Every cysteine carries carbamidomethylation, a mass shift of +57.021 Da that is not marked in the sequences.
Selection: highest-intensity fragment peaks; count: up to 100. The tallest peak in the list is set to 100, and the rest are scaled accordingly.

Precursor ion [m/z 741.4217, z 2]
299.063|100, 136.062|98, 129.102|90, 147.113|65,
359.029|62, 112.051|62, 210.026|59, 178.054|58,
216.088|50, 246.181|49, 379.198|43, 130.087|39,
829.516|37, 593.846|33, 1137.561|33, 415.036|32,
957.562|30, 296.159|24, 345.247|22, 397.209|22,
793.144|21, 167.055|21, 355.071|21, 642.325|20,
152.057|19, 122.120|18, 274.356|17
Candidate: [Gln->pyro-Glu]-QAITQQKVEQVVK
Match confidence: very strong
Lower-ranked matches: n/a
Modified residues: cyclisation to pyroglutamate on the N-terminus
Chemical formula: C65H112N18O21
Calculated monoisotopic mass: 1480.8249 Da
Precursor error: +2.6 ppm
Share of listed intensity explained: 40%
Bond coverage: 7 of 12
Precursor neutral mass: 1480.829 Da
Assigned peaks:
- y1-H2O, 129.102
- y1-NH3, 130.087
- y1, 147.113
- y2, 246.181
- b3, 296.159
- y3, 345.247
- b4-H2O, 379.198
- b4, 397.209
- y10++, 593.846
- y7, 829.516
- y8, 957.562

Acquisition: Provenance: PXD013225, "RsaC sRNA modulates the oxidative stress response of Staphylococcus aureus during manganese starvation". In terms of species, the sample is from Staphylococcus aureus. enzyme=trypsin.